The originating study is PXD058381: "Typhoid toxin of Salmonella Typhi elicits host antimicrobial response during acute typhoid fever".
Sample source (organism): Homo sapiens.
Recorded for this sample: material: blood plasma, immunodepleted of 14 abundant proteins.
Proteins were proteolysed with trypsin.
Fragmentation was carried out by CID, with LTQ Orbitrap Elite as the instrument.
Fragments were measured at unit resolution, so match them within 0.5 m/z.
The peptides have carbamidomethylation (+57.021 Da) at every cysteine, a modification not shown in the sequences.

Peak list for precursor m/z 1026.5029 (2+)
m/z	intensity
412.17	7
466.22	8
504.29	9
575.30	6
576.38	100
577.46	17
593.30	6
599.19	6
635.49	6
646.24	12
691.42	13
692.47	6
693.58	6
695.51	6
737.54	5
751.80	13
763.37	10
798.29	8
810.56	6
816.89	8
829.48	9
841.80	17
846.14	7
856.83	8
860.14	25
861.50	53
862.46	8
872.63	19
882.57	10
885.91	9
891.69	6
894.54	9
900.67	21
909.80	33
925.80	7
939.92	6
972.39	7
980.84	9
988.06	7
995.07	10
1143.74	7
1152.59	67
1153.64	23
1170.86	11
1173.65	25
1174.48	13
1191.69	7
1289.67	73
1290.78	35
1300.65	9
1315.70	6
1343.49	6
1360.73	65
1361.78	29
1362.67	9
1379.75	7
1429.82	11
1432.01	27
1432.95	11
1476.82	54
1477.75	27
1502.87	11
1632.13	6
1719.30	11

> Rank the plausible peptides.
YAVSEAAAHKYGIDWASGR (prob. 0.99)

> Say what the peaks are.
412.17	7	n/a
466.22	8	n/a
504.29	9	n/a
575.30	6	n/a
576.38	100	y5+
577.46	17	y5+ M+1
593.30	6	a6+
599.19	6	n/a
635.49	6	n/a
646.24	12	n/a
691.42	13	y6+
692.47	6	b7+
693.58	6	n/a
695.51	6	n/a
737.54	5	n/a
751.80	13	n/a
763.37	10	b8+
798.29	8	n/a
810.56	6	n/a
816.89	8	n/a
829.48	9	n/a
841.80	17	n/a
846.14	7	n/a
856.83	8	n/a
860.14	25	y16++
861.50	53	y8+
862.46	8	y8+ M+1
872.63	19	n/a
882.57	10	b9-H2O+
885.91	9	n/a
891.69	6	n/a
894.54	9	n/a
900.67	21	y17-H2O++ or b9+
909.80	33	y17++
925.80	7	n/a
939.92	6	n/a
972.39	7	n/a
980.84	9	n/a
988.06	7	n/a
995.07	10	n/a
1143.74	7	n/a
1152.59	67	y10+
1153.64	23	y10+ M+1
1170.86	11	n/a
1173.65	25	b11-H2O+
1174.48	13	b11-H2O+ M+1
1191.69	7	b11+
1289.67	73	y11+
1290.78	35	y11+ M+1
1300.65	9	n/a
1315.70	6	n/a
1343.49	6	n/a
1360.73	65	y12+
1361.78	29	b13+
1362.67	9	b13+ M+1
1379.75	7	n/a
1429.82	11	n/a
1432.01	27	n/a
1432.95	11	n/a
1476.82	54	b14+
1477.75	27	b14+ M+1
1502.87	11	y14+
1632.13	6	n/a
1719.30	11	n/a

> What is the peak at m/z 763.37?
The signal at m/z 763.37 corresponds to b8+, namely the first 8 residues (YAVSEAAA), charge 1+.